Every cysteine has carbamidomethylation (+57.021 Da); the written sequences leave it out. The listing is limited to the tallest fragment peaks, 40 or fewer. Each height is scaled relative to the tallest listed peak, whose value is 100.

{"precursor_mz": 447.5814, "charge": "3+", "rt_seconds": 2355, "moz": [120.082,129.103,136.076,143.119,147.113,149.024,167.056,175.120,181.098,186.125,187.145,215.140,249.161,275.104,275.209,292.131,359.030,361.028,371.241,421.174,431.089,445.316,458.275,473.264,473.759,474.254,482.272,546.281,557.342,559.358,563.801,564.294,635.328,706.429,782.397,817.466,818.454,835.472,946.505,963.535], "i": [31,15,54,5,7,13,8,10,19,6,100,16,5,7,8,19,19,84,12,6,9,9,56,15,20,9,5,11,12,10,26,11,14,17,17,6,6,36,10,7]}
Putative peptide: TLYQEFNGLKK (0.99)
Modified residues: none
Calculated mass: 1339.7136 Da
Precursor error: +6.5 ppm
Bonds covered: 8 of 10
From protein: Chitotriosidase-1 (CHIT1, Q13231)
Protein positions: 75-85
Precursor neutral mass: 1339.722 Da
Interpreted peaks:
imm(F) 120.082
y1-H2O 129.103
imm(Y) 136.076
y1 147.113
a2 187.145
b2 215.140
y2 275.209
internal YQ 292.131
internal YQE 421.174
y4 445.316
y8-H2O(2+) 473.264
y8-NH3(2+) 473.759
y8(2+) 482.272
y5 559.358
y9(2+) 563.801
y6 706.429
y7-H2O 817.466
y7 835.472
y8-NH3 946.505
y8 963.535

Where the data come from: The sample comes from Homo sapiens. The peptide ions were fragmented by HCD.